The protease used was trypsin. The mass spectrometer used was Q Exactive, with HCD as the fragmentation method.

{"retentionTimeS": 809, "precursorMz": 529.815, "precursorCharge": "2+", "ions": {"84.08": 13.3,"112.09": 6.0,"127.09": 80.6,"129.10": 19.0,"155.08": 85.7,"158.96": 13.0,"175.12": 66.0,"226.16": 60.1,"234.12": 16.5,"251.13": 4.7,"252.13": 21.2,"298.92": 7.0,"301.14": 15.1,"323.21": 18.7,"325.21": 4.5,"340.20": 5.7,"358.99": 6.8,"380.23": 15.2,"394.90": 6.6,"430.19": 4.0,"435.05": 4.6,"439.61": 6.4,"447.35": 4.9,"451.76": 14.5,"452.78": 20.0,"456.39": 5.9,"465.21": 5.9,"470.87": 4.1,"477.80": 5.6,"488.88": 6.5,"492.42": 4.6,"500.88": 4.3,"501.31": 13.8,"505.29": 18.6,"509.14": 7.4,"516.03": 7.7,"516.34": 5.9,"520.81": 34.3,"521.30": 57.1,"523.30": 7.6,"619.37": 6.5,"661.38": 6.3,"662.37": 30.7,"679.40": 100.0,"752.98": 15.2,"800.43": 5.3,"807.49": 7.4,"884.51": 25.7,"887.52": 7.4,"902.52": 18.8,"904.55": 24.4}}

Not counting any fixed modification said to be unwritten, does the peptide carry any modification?
No reportable modification.

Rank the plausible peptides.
{"GPPKPGPPRR": "almost certain, 99%"}

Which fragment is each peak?
y6: 679.40
b2: 155.08
a2: 127.09
y1: 175.12
int PK: 226.16
prec-NH3^2: 521.30
prec-H2O^2: 520.81
y6-NH3: 662.37
b9: 884.51
y8: 904.55
b3: 252.13
y8^2: 452.78
int PPK: 323.21
int PGPPR: 505.29
b3-H2O: 234.12
b4: 380.23
y9^2: 501.31
Imm-K-NH3: 84.08
y7: 807.49
y8-NH3: 887.52
Imm-R-NH3: 112.09
y6^2: 340.20

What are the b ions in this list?
b2, b3, b4 and b9.

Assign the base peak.
m/z 679.40: y6, the last 6 residues (PGPPRR), charge 1+.

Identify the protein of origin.
E3 ubiquitin-protein ligase RNF31 (RNF31, Q96EP0), residues 455 to 464.

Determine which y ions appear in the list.
y1, y6, y7, y8 and y9.